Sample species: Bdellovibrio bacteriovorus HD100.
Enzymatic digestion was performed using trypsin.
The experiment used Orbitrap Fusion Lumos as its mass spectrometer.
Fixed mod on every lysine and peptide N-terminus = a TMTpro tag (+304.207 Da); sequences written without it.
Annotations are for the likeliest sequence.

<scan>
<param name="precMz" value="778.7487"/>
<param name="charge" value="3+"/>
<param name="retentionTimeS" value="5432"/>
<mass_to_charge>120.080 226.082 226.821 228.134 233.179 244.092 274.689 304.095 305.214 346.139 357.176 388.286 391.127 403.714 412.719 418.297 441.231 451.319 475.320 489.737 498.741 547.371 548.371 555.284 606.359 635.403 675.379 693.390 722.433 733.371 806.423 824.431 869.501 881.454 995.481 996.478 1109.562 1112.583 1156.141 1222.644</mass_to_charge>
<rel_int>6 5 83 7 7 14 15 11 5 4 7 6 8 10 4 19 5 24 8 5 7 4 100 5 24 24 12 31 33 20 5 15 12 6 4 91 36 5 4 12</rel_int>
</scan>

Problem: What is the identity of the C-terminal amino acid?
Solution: The residue is lysine (K).

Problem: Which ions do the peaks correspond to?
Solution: [(451.319, "y1 +K"), (548.371, "y2 +P"), (274.689, "y2++"), (635.403, "y3 +S"), (722.433, "y4 +S"), (869.501, "y5 +F"), (1112.583, "y7 +NE"), (418.297, "b1 +L"), (475.320, "b2 +G"), (606.359, "b3 +M"), (693.390, "b4 +S"), (824.431, "b5 +M"), (881.454, "b6 +G"), (996.478, "b7 +D"), (1109.562, "b8 +L"), (1222.644, "b9 +L"), (675.379, "b4-H2O"), (806.423, "b5-H2O"), (226.082, "internal NE-H2O"), (228.134, "internal LN"), (244.092, "internal NE"), (304.095, "internal MGD"), (357.176, "internal LNE"), (391.127, "internal SMGD"), (120.080, "imm(F)"), (305.214, "intact tag")]

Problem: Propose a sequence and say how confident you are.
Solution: LGMSMGDLLNEFSSPK
Match probability: 99%
Alternatives: none found

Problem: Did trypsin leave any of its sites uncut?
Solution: Zero missed sites.

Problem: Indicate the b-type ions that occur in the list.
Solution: b1, b2, b3, b4, b5, b6, b7, b8 and b9.